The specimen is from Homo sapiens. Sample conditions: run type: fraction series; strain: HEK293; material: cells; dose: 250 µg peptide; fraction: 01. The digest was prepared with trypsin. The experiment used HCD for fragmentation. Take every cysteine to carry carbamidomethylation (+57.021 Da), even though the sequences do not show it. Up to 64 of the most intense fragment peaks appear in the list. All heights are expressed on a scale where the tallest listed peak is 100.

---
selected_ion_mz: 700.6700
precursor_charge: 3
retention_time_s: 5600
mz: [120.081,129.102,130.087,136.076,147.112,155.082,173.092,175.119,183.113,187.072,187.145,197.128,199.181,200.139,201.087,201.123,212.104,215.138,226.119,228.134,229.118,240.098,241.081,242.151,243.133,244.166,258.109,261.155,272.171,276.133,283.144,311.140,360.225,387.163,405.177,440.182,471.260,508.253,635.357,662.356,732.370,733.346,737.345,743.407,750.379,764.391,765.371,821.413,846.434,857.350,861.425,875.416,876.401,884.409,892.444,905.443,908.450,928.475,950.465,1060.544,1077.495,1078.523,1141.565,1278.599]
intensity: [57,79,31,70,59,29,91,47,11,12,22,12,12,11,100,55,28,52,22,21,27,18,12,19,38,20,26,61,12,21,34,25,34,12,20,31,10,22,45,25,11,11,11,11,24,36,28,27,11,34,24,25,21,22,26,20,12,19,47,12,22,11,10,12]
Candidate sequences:
1. AELEQHLEQEQEFQVNK isolated at M+1	90%
Mods: none
Calculated monoisotopic mass: 2097.9967 Da
Intensity explained: 45%
Species: Homo sapiens
Observed mass: 2098.988 Da (M+1 peak)
Ion assignments:
201.087,b2
173.092,a2
129.102,y1-H2O
261.155,y2
147.112,y1
120.081,immonium F
950.465,b8
635.357,y5
764.391,y6
360.225,y3
130.087,y1-NH3
821.413,b7
892.444,y7
875.416,y7-NH3
508.253,internal LEQH
884.409,y14-H2O^2
405.177,internal QEF
1278.599,y10
1078.523,b9
471.260,y4-NH3